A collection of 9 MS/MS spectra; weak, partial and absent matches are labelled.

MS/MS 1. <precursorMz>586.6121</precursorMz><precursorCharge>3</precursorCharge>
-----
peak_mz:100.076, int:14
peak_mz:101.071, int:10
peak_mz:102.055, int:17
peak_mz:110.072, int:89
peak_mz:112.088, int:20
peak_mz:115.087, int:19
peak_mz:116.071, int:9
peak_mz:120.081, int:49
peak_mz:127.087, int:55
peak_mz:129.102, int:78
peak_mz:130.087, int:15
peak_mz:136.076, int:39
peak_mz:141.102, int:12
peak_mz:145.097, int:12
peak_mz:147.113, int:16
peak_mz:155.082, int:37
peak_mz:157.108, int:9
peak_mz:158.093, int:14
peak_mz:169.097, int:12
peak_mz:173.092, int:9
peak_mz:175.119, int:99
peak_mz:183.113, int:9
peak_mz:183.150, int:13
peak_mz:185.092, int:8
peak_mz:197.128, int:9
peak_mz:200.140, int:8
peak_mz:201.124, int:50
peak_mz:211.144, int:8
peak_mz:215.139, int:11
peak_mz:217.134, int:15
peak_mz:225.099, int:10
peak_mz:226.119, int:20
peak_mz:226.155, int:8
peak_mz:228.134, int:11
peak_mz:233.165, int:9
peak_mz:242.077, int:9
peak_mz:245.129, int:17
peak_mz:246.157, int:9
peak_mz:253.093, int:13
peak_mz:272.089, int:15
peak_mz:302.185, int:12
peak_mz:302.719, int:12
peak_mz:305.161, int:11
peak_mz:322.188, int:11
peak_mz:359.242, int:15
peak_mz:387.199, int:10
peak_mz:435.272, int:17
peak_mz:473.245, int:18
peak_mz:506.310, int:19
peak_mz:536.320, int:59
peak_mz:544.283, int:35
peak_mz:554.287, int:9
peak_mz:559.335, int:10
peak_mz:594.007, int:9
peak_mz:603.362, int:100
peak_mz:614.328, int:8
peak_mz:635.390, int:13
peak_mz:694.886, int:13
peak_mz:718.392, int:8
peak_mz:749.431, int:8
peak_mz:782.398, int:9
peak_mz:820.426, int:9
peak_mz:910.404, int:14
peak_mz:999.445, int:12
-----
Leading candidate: SDS[Phospho]PRKEENVTLFR
Probability: 0.70
Could also be: S[Phospho]DSPRKEENVTLFR [0.25]
The peaks do not settle the modification site.
Assigned peaks under the best match: 102.055 [imm(E)], 112.088 [imm(R-NH3)], 120.081 [imm(F)], 157.108 [y1-H2O], 158.093 [y1-NH3], 175.119 [y1], 272.089 [b3-H3PO4], 305.161 [y2-NH3], 322.188 [y2], 435.272 [y3], 536.320 [y4], 635.390 [y5], 694.886 [y11 2+], 749.431 [y6]

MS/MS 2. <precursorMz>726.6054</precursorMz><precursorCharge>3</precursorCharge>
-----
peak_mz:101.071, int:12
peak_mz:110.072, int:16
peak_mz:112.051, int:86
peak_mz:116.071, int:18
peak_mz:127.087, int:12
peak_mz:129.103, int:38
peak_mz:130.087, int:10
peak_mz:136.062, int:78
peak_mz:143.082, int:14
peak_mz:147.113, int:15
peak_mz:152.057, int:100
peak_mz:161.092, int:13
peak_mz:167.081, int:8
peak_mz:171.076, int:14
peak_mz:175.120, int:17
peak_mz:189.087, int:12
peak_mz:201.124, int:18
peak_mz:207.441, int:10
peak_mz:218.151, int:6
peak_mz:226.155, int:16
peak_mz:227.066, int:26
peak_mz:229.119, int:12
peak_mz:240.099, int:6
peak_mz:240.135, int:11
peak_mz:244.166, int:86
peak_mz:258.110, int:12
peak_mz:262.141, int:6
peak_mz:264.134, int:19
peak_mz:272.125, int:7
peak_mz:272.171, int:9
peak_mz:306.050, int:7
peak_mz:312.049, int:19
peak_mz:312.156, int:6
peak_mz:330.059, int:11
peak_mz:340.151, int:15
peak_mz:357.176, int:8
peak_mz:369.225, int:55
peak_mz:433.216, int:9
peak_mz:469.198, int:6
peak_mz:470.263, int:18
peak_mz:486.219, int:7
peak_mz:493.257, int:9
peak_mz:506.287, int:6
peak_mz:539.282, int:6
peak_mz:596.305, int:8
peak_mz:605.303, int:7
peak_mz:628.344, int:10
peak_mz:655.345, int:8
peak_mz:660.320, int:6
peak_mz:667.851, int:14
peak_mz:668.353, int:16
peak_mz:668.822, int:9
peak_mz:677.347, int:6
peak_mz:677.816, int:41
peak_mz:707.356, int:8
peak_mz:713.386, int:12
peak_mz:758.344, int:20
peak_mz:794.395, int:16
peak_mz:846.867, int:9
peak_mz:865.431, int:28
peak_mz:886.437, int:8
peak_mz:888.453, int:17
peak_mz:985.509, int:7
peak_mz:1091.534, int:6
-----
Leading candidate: no peptide assigned

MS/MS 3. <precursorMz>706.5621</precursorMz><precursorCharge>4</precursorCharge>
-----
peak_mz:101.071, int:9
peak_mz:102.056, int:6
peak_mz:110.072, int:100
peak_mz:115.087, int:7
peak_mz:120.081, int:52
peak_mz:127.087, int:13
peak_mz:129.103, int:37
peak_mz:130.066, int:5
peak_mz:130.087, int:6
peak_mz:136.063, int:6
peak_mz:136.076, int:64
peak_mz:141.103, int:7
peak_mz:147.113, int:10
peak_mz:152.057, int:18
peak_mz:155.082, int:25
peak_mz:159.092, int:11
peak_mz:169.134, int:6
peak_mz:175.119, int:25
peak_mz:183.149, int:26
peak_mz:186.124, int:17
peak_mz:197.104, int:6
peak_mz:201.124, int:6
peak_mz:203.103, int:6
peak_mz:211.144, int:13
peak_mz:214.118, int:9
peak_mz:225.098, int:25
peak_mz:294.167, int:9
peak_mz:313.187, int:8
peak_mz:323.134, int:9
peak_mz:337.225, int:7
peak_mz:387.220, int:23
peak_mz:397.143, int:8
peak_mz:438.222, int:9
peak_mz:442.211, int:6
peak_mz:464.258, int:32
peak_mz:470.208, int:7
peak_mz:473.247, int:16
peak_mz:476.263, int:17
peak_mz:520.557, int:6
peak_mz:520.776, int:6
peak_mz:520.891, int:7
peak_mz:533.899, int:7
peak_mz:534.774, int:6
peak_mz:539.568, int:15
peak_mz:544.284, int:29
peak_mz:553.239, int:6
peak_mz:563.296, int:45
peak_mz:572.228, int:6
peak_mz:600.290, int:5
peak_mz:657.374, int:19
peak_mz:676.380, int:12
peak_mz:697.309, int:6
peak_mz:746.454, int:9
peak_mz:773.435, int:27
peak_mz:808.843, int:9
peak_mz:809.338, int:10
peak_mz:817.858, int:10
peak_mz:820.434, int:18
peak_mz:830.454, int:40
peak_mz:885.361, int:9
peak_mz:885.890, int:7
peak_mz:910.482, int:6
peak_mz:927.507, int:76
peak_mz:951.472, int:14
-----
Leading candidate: no confident match

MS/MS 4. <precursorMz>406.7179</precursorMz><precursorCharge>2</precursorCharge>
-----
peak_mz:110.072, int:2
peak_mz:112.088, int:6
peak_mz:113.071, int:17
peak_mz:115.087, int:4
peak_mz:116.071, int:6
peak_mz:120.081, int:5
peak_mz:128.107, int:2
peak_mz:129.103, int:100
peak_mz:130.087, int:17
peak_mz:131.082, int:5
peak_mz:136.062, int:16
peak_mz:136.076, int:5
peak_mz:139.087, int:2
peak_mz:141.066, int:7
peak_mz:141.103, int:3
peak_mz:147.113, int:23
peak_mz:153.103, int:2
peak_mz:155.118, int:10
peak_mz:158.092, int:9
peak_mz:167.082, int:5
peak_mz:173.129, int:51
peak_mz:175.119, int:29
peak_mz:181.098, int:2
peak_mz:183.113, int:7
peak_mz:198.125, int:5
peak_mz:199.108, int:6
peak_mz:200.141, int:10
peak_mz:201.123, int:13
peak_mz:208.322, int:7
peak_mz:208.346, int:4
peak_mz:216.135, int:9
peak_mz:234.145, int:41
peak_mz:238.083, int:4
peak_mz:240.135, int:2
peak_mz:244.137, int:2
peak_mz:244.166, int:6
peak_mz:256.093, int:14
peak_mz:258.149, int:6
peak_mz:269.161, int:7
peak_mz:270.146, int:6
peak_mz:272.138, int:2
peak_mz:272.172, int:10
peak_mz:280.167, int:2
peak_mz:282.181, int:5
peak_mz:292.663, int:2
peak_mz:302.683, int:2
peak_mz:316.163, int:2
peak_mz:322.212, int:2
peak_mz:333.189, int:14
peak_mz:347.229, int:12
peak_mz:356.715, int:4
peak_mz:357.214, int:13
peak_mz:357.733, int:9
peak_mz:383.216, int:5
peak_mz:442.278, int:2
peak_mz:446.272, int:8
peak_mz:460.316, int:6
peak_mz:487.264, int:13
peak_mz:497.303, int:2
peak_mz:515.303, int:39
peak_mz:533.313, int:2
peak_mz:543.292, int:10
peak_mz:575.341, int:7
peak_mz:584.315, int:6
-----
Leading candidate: KAVS[Phospho]LSK
Probability: 0.95
Could also be: -
Modifications: phosphorylation on S4
Assigned peaks: 129.103 [y1-H2O], 130.087 [y1-NH3], 147.113 [y1], 183.113 [b2-NH3], 200.141 [b2], 216.135 [y2-H2O], 234.145 [y2], 282.181 [b3-NH3], 347.229 [y3], 357.733 [p-H3PO4 2+], 515.303 [y5-H3PO4]

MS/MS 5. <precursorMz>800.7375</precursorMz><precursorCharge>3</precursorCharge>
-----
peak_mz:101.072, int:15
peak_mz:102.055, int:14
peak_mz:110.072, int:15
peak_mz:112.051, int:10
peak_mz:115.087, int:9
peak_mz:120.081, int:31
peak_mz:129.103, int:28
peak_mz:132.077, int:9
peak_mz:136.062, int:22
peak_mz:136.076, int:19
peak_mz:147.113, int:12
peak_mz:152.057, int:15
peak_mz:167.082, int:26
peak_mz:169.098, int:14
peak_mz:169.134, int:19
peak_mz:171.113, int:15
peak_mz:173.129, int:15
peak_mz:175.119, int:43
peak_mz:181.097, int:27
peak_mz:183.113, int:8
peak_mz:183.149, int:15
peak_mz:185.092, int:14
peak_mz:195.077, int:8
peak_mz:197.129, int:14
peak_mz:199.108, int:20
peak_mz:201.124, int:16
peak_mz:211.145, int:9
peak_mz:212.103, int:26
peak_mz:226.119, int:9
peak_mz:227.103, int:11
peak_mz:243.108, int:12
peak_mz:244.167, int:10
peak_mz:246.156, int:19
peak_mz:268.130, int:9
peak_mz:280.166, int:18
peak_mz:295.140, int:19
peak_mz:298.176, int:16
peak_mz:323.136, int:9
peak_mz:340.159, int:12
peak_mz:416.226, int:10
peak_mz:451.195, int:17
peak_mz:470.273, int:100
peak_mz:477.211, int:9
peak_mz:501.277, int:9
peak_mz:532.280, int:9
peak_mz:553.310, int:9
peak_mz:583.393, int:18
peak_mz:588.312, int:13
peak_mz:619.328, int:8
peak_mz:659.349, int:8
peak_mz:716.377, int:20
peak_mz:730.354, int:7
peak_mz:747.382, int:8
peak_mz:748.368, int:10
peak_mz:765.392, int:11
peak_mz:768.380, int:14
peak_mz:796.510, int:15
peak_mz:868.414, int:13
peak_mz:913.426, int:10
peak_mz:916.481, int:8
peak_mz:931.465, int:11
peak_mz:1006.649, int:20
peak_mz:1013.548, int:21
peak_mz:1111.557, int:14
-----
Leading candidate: QPNQPVTPSLLNPTVYT[Phospho]PPTR
Probability: 0.99
Could also be: -
Modifications: phosphorylation on T17
Assigned peaks: 101.072 [a1], 136.076 [imm(Y)], 175.119 [y1], 226.119 [b2], 280.166 [internal PVT-H2O], 298.176 [internal PVT], 323.136 [b3-NH3], 340.159 [b3], 451.195 [b4-NH3], 470.273 [y4], 553.310 [y5-H3PO4], 716.377 [y6-H3PO4], 747.382 [b7-H2O], 748.368 [b7-NH3], 765.392 [b7], 913.426 [y7], 931.465 [b9-H2O], 1013.548 [y9-H3PO4]

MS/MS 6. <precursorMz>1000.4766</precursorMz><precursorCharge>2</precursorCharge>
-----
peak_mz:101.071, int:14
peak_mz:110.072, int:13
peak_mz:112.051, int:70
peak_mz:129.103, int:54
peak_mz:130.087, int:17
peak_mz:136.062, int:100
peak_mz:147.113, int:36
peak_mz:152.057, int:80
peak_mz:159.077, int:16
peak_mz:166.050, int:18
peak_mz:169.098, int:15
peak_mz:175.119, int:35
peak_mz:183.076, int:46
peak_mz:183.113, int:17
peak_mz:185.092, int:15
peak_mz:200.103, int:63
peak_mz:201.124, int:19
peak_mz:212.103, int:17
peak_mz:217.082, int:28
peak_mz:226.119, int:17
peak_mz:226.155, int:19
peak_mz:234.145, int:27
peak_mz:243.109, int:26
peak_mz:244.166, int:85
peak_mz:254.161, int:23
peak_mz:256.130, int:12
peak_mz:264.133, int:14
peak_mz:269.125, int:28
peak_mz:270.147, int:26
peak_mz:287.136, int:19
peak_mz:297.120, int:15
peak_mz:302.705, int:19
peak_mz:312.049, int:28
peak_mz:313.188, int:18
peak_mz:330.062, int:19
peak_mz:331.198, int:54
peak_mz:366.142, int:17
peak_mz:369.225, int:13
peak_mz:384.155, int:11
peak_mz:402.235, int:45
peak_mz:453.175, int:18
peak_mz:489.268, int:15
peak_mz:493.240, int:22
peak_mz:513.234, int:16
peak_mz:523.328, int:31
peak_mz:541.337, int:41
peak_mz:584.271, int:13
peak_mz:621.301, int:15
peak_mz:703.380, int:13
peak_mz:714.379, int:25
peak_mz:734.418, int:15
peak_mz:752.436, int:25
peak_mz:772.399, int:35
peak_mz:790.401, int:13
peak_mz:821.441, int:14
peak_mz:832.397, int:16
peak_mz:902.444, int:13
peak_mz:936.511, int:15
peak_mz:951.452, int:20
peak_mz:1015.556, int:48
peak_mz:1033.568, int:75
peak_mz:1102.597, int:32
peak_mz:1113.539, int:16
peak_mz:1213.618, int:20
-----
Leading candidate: LSSANGAAQS[Phospho]PPSPNPISPK
Probability: 0.90
Could also be: LSSANGAAQSPPS[Phospho]PNPISPK [0.10]
The peaks do not settle the modification site.
Modifications: phosphorylation on S10
Assigned peaks under the best match: 101.071 [imm(Q)], 129.103 [y1-H2O], 130.087 [y1-NH3], 147.113 [y1], 183.113 [b2-H2O], 200.103 [internal GAA], 201.124 [b2], 226.155 [y2-H2O], 243.109 [internal ANG], 244.166 [y2], 270.147 [b3-H2O], 313.188 [y3-H2O], 331.198 [y3], 493.240 [internal PPSPN], 513.234 [b6-NH3], 523.328 [y5-H2O], 541.337 [y5], 584.271 [b7-NH3], 734.418 [y7-H2O], 752.436 [y7], 772.399 [y16-H3PO4 2+], 936.511 [y9], 1015.556 [y10-H2O], 1033.568 [y10], 1102.597 [y11-H3PO4]

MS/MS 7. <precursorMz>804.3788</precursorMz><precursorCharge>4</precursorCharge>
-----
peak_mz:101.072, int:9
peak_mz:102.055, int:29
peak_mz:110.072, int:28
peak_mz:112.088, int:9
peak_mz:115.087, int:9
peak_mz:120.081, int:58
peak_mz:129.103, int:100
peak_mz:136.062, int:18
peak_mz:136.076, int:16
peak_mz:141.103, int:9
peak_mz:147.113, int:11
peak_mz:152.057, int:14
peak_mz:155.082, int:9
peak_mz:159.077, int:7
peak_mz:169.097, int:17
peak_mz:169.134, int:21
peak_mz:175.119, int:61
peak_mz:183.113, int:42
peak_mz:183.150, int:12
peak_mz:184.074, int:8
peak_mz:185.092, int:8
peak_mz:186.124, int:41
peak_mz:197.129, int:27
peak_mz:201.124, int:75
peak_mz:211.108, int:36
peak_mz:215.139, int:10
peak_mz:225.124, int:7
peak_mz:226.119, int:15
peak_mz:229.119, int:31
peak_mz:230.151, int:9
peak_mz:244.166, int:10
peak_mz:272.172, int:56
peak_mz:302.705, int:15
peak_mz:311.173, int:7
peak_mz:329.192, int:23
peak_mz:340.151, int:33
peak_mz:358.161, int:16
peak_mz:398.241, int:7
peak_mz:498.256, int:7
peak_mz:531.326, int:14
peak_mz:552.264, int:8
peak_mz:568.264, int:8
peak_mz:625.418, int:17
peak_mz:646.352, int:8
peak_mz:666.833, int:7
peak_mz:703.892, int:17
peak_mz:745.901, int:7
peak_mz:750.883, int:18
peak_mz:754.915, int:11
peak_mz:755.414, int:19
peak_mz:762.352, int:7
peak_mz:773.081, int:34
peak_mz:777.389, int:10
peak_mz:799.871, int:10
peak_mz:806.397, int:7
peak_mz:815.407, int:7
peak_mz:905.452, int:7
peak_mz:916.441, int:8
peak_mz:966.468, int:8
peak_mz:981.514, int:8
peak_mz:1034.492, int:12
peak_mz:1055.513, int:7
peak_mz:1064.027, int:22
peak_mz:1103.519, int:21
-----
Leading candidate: unassigned

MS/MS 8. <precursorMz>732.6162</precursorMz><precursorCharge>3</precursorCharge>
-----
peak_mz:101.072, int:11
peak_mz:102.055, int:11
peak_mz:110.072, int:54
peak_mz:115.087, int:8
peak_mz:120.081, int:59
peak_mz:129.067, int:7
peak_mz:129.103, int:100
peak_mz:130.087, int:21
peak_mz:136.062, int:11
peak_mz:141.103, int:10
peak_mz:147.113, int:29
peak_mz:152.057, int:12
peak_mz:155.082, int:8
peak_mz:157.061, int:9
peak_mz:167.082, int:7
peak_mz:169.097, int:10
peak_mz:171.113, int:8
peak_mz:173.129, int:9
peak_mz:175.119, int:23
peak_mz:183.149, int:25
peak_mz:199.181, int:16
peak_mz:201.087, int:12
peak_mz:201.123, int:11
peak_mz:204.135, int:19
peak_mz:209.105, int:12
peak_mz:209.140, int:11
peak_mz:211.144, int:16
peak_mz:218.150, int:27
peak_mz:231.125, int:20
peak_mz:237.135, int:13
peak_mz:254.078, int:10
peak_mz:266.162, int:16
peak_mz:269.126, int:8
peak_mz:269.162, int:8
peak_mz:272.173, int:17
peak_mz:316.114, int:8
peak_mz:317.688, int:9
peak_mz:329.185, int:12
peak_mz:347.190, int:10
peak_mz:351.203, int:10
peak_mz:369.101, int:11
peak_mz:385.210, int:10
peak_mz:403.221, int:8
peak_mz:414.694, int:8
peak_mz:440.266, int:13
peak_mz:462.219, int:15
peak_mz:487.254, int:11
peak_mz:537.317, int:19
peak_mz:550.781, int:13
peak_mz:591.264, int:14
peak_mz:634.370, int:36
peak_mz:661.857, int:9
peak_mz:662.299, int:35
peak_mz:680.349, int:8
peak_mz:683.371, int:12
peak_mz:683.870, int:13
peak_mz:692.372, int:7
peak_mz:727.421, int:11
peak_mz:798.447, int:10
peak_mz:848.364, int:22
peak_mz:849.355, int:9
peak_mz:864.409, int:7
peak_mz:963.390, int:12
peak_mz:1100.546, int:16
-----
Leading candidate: KHHAESSSS[Phospho]SDDGEAEDEAK
Probability: 0.35
Could also be: KHHAESSSSS[Phospho]DDGEAEDEAK [0.30]; KHHAES[Phospho]SSSSDDGEAEDEAK [0.15]; KHHAESS[Phospho]SSSDDGEAEDEAK [0.10]
The peaks do not settle the modification site.
Assigned peaks under the best match: 102.055 [imm(E)], 110.072 [imm(H)], 129.103 [y1-H2O], 130.087 [y1-NH3], 147.113 [y1], 201.123 [y2-NH3], 218.150 [y2], 266.162 [b2], 316.114 [internal AED], 329.185 [y3-H2O], 347.190 [y3], 385.210 [b3-H2O], 403.221 [b3], 462.219 [y4], 591.264 [y5], 662.299 [y6], 848.364 [y8], 849.355 [y8 13C], 963.390 [y9]

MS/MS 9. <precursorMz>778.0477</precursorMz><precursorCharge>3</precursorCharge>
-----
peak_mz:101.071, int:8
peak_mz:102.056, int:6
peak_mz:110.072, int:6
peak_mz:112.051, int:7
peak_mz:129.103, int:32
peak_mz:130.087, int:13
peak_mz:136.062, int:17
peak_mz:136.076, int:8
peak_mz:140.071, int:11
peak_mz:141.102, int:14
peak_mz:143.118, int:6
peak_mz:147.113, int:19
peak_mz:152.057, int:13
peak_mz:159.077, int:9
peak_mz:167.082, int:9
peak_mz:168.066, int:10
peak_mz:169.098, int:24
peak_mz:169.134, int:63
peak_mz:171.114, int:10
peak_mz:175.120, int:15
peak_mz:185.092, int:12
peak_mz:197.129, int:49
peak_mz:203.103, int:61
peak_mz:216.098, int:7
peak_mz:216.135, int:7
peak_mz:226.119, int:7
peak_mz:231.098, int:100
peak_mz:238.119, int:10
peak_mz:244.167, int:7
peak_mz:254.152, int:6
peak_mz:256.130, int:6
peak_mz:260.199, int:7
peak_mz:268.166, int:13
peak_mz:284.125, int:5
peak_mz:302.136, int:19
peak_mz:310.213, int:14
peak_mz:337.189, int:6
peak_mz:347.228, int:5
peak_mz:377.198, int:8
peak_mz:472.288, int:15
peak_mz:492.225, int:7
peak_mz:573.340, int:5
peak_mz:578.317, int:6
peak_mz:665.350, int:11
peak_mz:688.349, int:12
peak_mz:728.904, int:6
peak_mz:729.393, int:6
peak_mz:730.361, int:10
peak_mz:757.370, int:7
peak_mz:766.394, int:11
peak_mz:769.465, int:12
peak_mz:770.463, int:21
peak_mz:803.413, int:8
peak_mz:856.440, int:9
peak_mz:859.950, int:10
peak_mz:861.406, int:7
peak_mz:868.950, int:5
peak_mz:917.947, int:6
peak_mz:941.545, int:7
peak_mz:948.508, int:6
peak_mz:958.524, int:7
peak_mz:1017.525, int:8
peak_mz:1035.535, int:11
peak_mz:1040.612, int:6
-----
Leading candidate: TEAPVLSASQSKSS[Phospho]LTSGSSSIK
Probability: 0.75
Could also be: TEAPVLSASQSKS[Phospho]SLTSGSSSIK [0.15]
The peaks do not settle the modification site.
Assigned peaks under the best match: 101.071 [imm(Q)], 102.056 [imm(E)], 129.103 [y1-H2O], 130.087 [y1-NH3], 147.113 [y1], 203.103 [a2], 231.098 [b2], 260.199 [y2], 268.166 [internal APV], 284.125 [b3-H2O], 302.136 [b3], 310.213 [internal PVL], 347.228 [y3], 578.317 [y6], 665.350 [y7], 766.394 [y8], 856.440 [b9], 861.406 [y17 2+], 868.950 [y18-H3PO4 2+], 917.947 [y18 2+], 948.508 [y10-H3PO4], 1035.535 [y11-H3PO4]

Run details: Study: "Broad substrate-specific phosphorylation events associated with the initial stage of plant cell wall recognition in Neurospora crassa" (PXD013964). Derived from Neurospora crassa. Mycelia lysed, reduced, alkylated, trypsin digested, C18 desalted; 200 µg peptides enriched for phosphopeptides by Fe3+-NTA IMAC; label-free LC-MS/MS on Q Exactive (HF) for global and phospho-proteome.